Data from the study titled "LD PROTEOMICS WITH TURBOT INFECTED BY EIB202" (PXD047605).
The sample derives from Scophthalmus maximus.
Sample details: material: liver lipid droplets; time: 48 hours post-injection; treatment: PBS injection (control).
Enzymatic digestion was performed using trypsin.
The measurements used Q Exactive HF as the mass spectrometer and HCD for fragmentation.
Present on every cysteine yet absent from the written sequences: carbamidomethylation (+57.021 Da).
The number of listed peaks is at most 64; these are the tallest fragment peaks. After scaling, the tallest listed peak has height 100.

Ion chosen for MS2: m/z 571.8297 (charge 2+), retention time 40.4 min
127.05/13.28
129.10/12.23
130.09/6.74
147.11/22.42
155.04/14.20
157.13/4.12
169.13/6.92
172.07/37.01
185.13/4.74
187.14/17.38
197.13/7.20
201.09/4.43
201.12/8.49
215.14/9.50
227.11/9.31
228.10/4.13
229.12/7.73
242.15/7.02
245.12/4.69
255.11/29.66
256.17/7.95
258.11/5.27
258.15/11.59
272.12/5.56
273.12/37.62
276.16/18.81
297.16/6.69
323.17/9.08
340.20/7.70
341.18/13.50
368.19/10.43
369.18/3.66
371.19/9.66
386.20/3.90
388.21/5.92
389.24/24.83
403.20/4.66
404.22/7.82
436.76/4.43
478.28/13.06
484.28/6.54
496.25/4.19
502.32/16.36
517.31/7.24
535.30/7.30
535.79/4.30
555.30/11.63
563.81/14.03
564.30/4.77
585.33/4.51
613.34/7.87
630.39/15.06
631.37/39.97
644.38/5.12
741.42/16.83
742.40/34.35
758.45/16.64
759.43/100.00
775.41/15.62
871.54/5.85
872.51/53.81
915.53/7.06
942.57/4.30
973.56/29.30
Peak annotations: 404.22 -> y3, 517.31 -> y4, 630.39 -> y5, 758.45 -> y6, 871.54 -> y7, 942.57 -> y8, 201.09 -> b2, 272.12 -> b3
Best match: EAALQLLTQR
Chance of being right: 90%
Could also be: none
PTMs: none
Precursor error: -0.6 ppm
Share of listed intensity explained: 8%
Bond coverage: 6 of 9
Looks chimeric with: GNTLQEILEK/2 at m/z 572.81, with 147.11 -> y1, 172.07 -> b2, 273.12 -> b3, 276.16 -> y2, 386.20 -> b4, 389.24 -> y3, 502.32 -> y4, 631.37 -> y5, 759.43 -> y6, 872.51 -> y7, 973.56 -> y8